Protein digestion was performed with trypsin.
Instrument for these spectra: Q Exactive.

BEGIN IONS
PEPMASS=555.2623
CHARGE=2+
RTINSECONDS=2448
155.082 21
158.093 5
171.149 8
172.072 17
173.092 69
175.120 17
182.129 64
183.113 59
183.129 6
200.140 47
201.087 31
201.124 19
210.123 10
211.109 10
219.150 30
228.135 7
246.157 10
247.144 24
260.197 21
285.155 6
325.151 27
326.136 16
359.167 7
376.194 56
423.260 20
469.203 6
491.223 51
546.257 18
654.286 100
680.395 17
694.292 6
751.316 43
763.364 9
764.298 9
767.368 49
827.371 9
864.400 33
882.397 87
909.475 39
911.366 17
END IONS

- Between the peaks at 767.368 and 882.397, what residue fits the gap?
  A difference of 115.029 is observed; it matches aspartate (D), residue mass 115.027.

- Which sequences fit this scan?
  QVDLYDNSR
Chance of being right: 0.99

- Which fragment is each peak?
  y5 654.286, y7 882.397, y3 376.194, y4 491.223, y6 767.368, a2 200.140, b3-18 325.151, parent-18(2+) 546.257, y1 175.120, b3-17 326.136, b2-17 211.109, b2-18 210.123, b2 228.135, y3-17 359.167, y1-17 158.093

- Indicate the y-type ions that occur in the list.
  y1, y3, y4, y5, y6 and y7.

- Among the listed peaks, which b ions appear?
  b2.

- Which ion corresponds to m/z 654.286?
  That's y5 at m/z 654.286, in other words the last 5 residues (YDNSR), charge 1+.

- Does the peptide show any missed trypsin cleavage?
  There are none.